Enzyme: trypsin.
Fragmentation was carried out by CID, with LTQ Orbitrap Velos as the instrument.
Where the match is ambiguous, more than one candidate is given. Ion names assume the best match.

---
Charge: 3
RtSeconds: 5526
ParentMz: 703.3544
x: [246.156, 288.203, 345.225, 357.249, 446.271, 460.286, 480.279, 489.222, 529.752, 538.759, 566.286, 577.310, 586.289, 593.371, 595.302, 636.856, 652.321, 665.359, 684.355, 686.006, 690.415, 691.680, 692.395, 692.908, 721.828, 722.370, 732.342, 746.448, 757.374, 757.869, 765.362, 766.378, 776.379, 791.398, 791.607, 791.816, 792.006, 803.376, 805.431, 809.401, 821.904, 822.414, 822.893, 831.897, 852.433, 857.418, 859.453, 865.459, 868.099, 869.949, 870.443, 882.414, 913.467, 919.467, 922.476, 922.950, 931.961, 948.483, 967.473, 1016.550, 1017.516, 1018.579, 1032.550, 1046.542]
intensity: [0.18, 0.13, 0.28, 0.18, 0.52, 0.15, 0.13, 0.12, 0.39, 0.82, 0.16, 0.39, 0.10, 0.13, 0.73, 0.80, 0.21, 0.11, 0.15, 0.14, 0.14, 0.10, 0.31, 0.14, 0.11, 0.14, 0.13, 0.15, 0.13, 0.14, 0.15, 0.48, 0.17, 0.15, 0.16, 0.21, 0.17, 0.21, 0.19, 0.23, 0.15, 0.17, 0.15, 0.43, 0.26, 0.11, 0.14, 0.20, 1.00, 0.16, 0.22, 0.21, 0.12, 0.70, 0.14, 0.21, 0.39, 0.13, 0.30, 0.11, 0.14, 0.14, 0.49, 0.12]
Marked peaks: 246.16 = y2+ +AR | 345.23 = y3+ +V | 446.27 = y4+ +T | 577.31 = y5+ +M | 805.43 = y7+ +DI | 919.47 = y8+ +N | 1032.55 = y9+ +L | 489.22 = b12++ | 538.76 = b13++ +V | 595.30 = b14++ +L | 652.32 = b15++ +N | 766.38 = b17++ +DI | 831.90 = b18++ +M | 882.41 = b19++ +T | 931.96 = b20++ +V | 967.47 = b21++ +A | 948.48 = y20-H2O++ | 1017.52 = y21-NH3++ | 529.75 = b13-H2O++ | 586.29 = b14-H2O++ | 757.37 = b17-H2O++ | 757.87 = b17-NH3++ | 822.89 = b18-H2O++ | 922.95 = b20-H2O++
First choice: GHGAGAGEAPATVLNDIMTVAR (0.90)
Calculated monoisotopic mass: 2107.0480 Da; Error: -3.2 ppm; Share of listed intensity explained: 50%; Stretches of unproven order: G1-T12, D16-I17